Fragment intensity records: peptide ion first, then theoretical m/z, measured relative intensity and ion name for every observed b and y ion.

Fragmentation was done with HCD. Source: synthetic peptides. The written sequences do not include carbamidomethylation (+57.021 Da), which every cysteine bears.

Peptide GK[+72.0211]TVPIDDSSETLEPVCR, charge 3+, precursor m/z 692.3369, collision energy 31
175.1190 100 y1
258.1448 36 b2
278.1605 1 b5(2+)
330.6603 48 y5(2+)
334.7025 1 b6(2+)
359.1925 26 b3
437.7262 1 y7(2+)
458.2609 3 b4
589.2795 4 y10(2+)
651.8066 2 b12(2+)
660.3134 3 y5
668.3978 6 b6
985.4836 6 b9
1003.4877 1 y8
1072.5157 3 b10
1201.5582 1 b11
1302.6060 2 b12

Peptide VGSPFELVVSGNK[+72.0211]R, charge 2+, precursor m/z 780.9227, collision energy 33
157.0972 15 b2
175.1190 25 y1
244.1292 9 b3
341.1819 3 b4
488.2504 10 b5
489.2780 6 y3
546.2994 22 y4
617.2930 3 b6
633.3315 61 y5
659.3617 5 y11(2+)
693.8668 4 b13(2+)
730.3770 8 b7
731.3884 3 y13(2+)
732.3999 100 y6
829.4454 4 b8
831.4683 87 y7
944.5524 61 y8
1073.5950 41 y9
1220.6633 25 y10
1317.7162 12 y11

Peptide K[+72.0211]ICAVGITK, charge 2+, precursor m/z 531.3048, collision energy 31
147.1128 69 y1
248.1605 100 y2
314.2074 89 b2
351.1862 8 b6(2+)
361.2445 14 y3
418.2660 71 y4
474.2381 59 b3
517.3344 54 y5
588.3715 70 y6
644.3436 3 b5
701.3651 17 b6